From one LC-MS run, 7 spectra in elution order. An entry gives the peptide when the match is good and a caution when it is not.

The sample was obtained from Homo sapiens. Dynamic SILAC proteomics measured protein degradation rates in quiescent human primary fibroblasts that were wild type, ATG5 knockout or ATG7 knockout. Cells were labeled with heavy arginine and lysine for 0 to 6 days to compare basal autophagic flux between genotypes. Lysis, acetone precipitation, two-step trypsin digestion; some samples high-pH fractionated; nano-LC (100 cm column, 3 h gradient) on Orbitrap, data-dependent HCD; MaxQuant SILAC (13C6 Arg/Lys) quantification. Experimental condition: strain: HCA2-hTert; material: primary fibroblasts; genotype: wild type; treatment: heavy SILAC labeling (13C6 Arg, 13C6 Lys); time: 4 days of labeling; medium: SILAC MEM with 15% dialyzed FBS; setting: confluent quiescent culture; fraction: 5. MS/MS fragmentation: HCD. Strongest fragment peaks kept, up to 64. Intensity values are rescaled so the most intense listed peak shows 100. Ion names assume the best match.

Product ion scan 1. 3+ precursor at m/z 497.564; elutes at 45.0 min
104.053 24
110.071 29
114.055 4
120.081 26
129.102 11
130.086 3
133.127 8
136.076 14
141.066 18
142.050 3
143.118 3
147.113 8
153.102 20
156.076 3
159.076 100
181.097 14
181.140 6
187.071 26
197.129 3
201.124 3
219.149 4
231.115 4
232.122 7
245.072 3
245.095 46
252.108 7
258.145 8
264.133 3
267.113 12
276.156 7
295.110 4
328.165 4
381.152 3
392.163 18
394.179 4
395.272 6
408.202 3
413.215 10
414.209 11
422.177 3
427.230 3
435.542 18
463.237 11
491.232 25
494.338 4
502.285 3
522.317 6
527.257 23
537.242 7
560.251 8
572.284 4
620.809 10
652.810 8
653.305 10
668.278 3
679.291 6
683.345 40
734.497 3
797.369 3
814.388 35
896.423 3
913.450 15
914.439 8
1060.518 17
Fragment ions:
m/z 147.113: y1
m/z 276.156: y2
m/z 413.215: y3
m/z 527.257: y4
m/z 264.133: y4 2+
m/z 683.345: y6
m/z 814.388: y7
m/z 913.450: y8
m/z 1060.518: y9
m/z 652.810: y11 2+
m/z 435.542: y11 3+
m/z 187.071: b2
m/z 129.102: y1-H2O
m/z 130.086: y1-NH3
m/z 258.145: y2-H2O
m/z 797.369: y7-NH3
m/z 896.423: y8-NH3
m/z 620.809: y11-CH4SO 2+
m/z 159.076: a2
m/z 231.115: internal VM
m/z 245.095: internal PM(ox)
m/z 252.108: internal NH
m/z 295.110: internal M(ox)F
m/z 381.152: internal NHE
m/z 392.163: internal PM(ox)F
m/z 394.179: internal M(ox)FV
m/z 408.202: internal GVNH
m/z 491.232: internal PM(ox)FV
m/z 679.291: internal PM(ox)FVMG
m/z 104.053: M immonium
m/z 110.071: H immonium
m/z 120.081: F immonium
m/z 653.305: y11 2+ iso1
Candidates:
1. DAPM(ox)FVMGVNHEK - secure
Chemical formula: C64H99N17O20S2; Calculated monoisotopic mass: 1489.6694 Da; Bond coverage: 9 of 12; Stretches of unproven order: D1-A2, P3-M4, G8-V9

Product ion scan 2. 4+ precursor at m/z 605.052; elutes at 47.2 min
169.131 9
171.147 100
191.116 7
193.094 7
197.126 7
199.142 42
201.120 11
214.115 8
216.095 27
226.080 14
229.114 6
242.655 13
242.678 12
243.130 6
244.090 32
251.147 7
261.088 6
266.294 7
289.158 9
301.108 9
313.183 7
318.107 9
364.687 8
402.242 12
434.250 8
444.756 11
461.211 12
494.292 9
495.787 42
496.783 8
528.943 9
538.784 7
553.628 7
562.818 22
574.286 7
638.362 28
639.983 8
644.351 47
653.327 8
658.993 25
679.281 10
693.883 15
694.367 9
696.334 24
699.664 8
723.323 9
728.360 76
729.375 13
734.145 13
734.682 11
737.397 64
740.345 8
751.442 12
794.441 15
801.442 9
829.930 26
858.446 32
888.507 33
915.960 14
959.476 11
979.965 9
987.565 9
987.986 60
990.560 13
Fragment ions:
m/z 289.158: y3
m/z 402.242: y4
m/z 638.362: y6
m/z 751.442: y7
m/z 888.507: y8
m/z 444.756: y8 2+
m/z 987.565: y9
m/z 494.292: y9 2+
m/z 562.818: y10 2+
m/z 644.351: y11 2+
m/z 693.883: y12 2+
m/z 737.397: y13 2+
m/z 829.930: y15 2+
m/z 553.628: y15 3+
m/z 858.446: y16 2+
m/z 915.960: y17 2+
m/z 959.476: y18 2+
m/z 639.983: y18 3+
m/z 987.986: y19 2+
m/z 658.993: y19 3+
m/z 199.142: b2
m/z 313.183: b3
m/z 171.147: a2
m/z 214.115: internal VN
m/z 216.095: internal QS
m/z 226.080: internal NE-H2O
m/z 244.090: internal NE
m/z 251.147: internal HL
m/z 301.108: internal NEG
Candidates:
1. VVNEGSDGGQSVYHVHLHVLGGR selected as M+1 - favoured
2. VVN(deam)EGSDGGQSVYHVHLHVLGGR - outside chance

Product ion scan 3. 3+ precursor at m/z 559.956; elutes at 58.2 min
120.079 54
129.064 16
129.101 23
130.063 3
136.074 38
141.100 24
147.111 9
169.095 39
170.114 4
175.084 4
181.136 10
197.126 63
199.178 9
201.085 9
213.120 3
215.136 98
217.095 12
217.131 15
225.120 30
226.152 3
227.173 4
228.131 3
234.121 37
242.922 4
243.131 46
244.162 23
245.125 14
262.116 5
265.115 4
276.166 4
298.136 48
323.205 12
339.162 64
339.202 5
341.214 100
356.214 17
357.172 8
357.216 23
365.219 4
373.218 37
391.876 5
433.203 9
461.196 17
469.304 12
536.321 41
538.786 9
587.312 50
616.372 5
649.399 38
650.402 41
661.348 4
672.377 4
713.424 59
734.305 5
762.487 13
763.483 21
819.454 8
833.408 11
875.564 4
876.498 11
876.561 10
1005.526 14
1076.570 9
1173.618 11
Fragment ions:
m/z 147.111: y1
m/z 244.162: y2
m/z 341.214: y3
m/z 469.304: y4
m/z 616.372: y5
m/z 713.424: y6
m/z 357.216: y6 2+
m/z 1005.526: y8
m/z 1076.570: y9
m/z 538.786: y9 2+
m/z 1173.618: y10
m/z 587.312: y10 2+
m/z 243.131: b2
m/z 357.172: b3
m/z 129.101: y1-H2O
m/z 226.152: y2-H2O
m/z 323.205: y3-H2O
m/z 225.120: b2-H2O
m/z 339.162: b3-H2O
m/z 215.136: a2
m/z 141.100: internal PA-CO
m/z 169.095: internal PA
m/z 201.085: internal AE
m/z 217.131: internal FP-CO
m/z 228.131: internal IN
m/z 234.121: internal NF-CO
m/z 245.125: internal FP
m/z 262.116: internal NF
m/z 276.166: internal FK
m/z 298.136: internal PAE
m/z 373.218: internal PFK
m/z 461.196: internal PAEY
m/z 120.079: F immonium
m/z 136.074: Y immonium
Candidates:
1. EINFPAEYPFKPPK selected as M+1 - probable
Chemical formula: C82H117N17O21; Calculated monoisotopic mass: 1675.8610 Da; Bond coverage: 11 of 13; Stretches of unproven order: E1-I2, E7-Y8

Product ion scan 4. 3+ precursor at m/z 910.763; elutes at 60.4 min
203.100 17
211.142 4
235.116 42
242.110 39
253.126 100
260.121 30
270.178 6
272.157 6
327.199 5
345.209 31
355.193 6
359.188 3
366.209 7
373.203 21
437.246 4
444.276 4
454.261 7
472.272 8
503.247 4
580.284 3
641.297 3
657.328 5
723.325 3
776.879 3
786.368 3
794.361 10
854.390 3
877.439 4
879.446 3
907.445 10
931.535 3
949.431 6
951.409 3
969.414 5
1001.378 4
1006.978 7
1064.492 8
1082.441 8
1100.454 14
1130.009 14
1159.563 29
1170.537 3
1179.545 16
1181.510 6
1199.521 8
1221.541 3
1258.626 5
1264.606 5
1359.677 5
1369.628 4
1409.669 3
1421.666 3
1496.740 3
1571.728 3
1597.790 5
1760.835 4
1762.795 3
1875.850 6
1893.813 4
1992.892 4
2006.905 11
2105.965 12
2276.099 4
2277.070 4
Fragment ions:
m/z 253.126: y2
m/z 366.209: y3
m/z 437.246: y4
m/z 877.439: y16 2+
m/z 1006.978: y19 2+
m/z 1064.492: y20 2+
m/z 1130.009: y21 2+
m/z 1179.545: y22 2+
m/z 1264.606: y24 2+
m/z 203.100: b2
m/z 260.121: b3
m/z 373.203: b4
m/z 472.272: b5
m/z 1181.510: b12
m/z 1992.892: b19
m/z 235.116: y2-H2O
m/z 1170.537: y22-H2O 2+
m/z 242.110: b3-H2O
m/z 355.193: b4-H2O
m/z 454.261: b5-H2O
m/z 345.209: a4
m/z 444.276: a5
m/z 211.142: internal PI
m/z 270.178: internal GIV
m/z 272.157: internal TGI
m/z 503.247: internal PIYE
Candidates:
1. TTGIVMDSGDGFTHTVPIYEGN(deam)ALPH - probable
Chemical formula: C120H180N30O41S; Calculated monoisotopic mass: 2729.2643 Da; Bond coverage: 12 of 25; Stretches of unproven order: S8-D10, G11-F12, T13-Y19, E20-N22, P25-H26

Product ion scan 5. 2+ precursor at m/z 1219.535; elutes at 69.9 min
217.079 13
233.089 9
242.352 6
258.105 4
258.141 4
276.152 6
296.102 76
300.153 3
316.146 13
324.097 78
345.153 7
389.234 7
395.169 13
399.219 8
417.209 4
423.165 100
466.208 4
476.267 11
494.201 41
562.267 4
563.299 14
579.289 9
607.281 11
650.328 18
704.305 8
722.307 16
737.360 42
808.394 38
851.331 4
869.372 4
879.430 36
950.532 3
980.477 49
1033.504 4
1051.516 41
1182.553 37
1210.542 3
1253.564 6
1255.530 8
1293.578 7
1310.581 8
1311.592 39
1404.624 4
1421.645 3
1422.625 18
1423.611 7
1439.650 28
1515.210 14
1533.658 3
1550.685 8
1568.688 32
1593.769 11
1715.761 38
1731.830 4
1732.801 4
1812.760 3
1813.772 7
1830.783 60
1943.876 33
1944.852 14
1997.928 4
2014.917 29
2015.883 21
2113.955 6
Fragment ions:
m/z 276.152: y2
m/z 389.234: y3
m/z 476.267: y4
m/z 563.299: y5
m/z 650.328: y6
m/z 737.360: y7
m/z 808.394: y8
m/z 879.430: y9
m/z 980.477: y10
m/z 1051.516: y11
m/z 1182.553: y12
m/z 1311.592: y13
m/z 1439.650: y14
m/z 1568.688: y15
m/z 1715.761: y16
m/z 1830.783: y17
m/z 1943.876: y18
m/z 2014.917: y19
m/z 2113.955: y20
m/z 324.097: b2
m/z 423.165: b3
m/z 494.201: b4
m/z 607.281: b5
m/z 722.307: b6
m/z 869.372: b7
m/z 258.141: y2-H2O
m/z 1033.504: y11-H2O
m/z 1293.578: y13-H2O
m/z 1421.645: y14-H2O
m/z 1422.625: y14-NH3
m/z 1550.685: y15-H2O
m/z 1812.760: y17-H2O
m/z 1813.772: y17-NH3
m/z 704.305: b6-H2O
m/z 296.102: a2
m/z 395.169: a3
m/z 466.208: a4
m/z 579.289: a5
m/z 258.105: internal EQ
m/z 300.153: internal ALD
m/z 399.219: internal VALD
Candidates:
1. C(cam)YVALDFEQEMATAASSSSLEK selected as M+1 - probable
Chemical formula: C103H161N25O39S2; Calculated monoisotopic mass: 2436.0825 Da; Bond coverage: 19 of 21; Stretches of unproven order: C1-Y2, E21-K22

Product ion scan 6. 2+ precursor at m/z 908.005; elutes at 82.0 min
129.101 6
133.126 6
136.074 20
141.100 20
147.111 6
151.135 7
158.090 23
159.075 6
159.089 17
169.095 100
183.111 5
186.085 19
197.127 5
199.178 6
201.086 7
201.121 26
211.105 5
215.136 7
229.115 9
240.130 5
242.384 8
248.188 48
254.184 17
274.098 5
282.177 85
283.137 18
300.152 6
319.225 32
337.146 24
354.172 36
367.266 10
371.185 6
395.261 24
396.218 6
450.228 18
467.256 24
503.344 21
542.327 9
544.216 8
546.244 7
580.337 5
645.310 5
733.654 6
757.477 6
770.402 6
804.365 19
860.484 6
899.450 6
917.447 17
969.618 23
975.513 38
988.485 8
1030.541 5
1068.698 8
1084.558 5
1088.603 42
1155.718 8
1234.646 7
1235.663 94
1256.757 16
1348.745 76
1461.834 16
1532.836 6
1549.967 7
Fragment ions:
m/z 147.111: y1
m/z 860.484: y8
m/z 975.513: y9
m/z 1088.603: y10
m/z 1235.663: y11
m/z 1348.745: y12
m/z 1461.834: y13
m/z 1532.836: y14
m/z 186.085: b2
m/z 283.137: b3
m/z 354.172: b4
m/z 467.256: b5
m/z 580.337: b6
m/z 1084.558: b10
m/z 129.101: y1-H2O
m/z 337.146: b4-NH3
m/z 450.228: b5-NH3
m/z 158.090: a2
m/z 240.130: internal APA
m/z 282.177: internal PAI
m/z 300.152: internal IDA
m/z 395.261: internal PAII
m/z 542.327: internal PAIIF
Candidates:
1. NAPAIIFIDEIDAIATK - probable
Chemical formula: C83H135N19O26; Calculated monoisotopic mass: 1813.9826 Da; Bond coverage: 10 of 16; Stretches of unproven order: N1-A2, I11-T16

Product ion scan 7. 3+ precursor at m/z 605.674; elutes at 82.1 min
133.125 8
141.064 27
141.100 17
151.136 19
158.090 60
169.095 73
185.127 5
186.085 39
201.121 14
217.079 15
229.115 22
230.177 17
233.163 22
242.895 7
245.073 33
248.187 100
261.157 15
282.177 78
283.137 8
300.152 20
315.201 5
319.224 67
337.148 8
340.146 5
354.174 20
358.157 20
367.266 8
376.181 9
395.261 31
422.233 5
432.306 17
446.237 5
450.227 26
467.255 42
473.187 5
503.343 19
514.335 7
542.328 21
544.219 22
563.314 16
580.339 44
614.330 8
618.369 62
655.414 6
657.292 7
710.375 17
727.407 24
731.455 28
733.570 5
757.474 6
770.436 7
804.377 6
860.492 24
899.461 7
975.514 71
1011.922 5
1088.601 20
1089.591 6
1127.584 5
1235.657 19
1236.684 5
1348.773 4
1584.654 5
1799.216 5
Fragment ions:
m/z 1235.657: y11
m/z 186.085: b2
m/z 283.137: b3
m/z 354.174: b4
m/z 467.255: b5
m/z 580.339: b6
m/z 727.407: b7
m/z 337.148: b4-NH3
m/z 450.227: b5-NH3
m/z 563.314: b6-NH3
m/z 710.375: b7-NH3
m/z 158.090: a2
m/z 282.177: internal PAI
m/z 300.152: internal IDA
m/z 340.146: internal IDE-H2O
m/z 358.157: internal IDE
m/z 376.181: internal FID
m/z 395.261: internal PAII
m/z 473.187: internal DEID
m/z 542.328: internal PAIIF
m/z 655.414: internal PAIIFI
Candidates:
1. NAPAIIFIDEIDAIATK - probable
Chemical formula: C83H135N19O26; Calculated monoisotopic mass: 1813.9826 Da; Bond coverage: 6 of 16; Stretches of unproven order: N1-A2, I8-K17